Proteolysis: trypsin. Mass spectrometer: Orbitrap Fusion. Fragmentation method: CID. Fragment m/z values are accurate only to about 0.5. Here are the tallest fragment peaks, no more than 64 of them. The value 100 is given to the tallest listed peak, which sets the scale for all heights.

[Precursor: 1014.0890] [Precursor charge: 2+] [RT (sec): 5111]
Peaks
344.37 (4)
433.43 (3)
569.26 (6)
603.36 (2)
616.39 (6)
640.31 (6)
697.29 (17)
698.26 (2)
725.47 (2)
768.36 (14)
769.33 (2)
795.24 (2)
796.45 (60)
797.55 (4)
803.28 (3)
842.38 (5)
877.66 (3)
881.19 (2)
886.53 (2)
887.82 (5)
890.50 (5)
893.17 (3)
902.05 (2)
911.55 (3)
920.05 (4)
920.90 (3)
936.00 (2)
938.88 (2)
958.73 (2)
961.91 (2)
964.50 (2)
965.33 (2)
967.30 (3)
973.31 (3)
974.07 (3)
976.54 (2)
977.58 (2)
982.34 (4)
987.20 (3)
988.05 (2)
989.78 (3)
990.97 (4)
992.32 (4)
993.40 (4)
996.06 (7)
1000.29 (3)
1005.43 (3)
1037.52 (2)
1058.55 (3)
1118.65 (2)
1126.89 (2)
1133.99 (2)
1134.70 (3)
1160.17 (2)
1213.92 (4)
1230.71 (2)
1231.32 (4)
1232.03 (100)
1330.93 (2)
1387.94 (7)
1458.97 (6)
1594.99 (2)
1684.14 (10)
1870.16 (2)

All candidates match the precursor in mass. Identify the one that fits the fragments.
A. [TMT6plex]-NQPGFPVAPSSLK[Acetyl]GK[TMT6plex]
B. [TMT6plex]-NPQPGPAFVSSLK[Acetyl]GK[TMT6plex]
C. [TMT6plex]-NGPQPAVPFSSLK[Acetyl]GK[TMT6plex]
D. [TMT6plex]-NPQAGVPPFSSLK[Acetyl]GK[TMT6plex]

The answer is D. Looking at matched b and y ions, we get 13 for A, 12 for B, 13 for C and 21 for D.

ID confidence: high, 99%
What each peak is: 344.37 [b1], 433.43 [y2], 569.26 [b3], 603.36 [y3], 616.39 [y9^2], 640.31 [b4], 697.29 [b5], 698.26 [b5 iso1], 768.36 [a6], 796.45 [b6], 797.55 [b6 iso1], 890.50 [y6], 1037.52 [y7], 1134.70 [y8], 1232.03 [y9], 1330.93 [y10], 1387.94 [y11], 1458.97 [y12], 1594.99 [b13], 1684.14 [y14]